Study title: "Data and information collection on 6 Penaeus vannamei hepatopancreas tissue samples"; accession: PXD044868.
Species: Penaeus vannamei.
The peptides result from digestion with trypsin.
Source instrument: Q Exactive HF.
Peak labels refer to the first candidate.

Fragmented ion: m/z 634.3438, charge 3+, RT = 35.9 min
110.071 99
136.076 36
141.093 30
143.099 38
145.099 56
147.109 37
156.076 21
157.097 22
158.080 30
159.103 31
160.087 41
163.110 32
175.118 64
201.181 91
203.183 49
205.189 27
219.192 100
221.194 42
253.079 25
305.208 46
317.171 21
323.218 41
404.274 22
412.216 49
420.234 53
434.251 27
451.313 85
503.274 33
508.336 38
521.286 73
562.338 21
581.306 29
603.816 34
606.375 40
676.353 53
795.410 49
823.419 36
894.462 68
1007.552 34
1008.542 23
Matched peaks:
m/z 451.313: y1+
m/z 508.336: y2+
m/z 795.410: y5+
m/z 434.251: b1+
m/z 676.353: b3+
m/z 823.419: b4+
m/z 894.462: b5+
m/z 1007.552: b6+
m/z 305.208: cleaved tag
Top hit: (itraq8)-EQNFALVGDDGK(itraq8)
Confidence: almost certain, 99%
Other candidates: -
Mods: an iTRAQ 8-plex tag on the N-terminus and an iTRAQ 8-plex tag on K12
Elemental formula: C69[13C]14H133N21[15N]2O27
Calculated mass: 1900.0152 Da
Explained intensity: 25%
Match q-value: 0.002
Source protein: PAT complex subunit CCDC47 (C7M84_005331, A0A3R7M9Z8)
Position in protein: 108-119
Species: Penaeus vannamei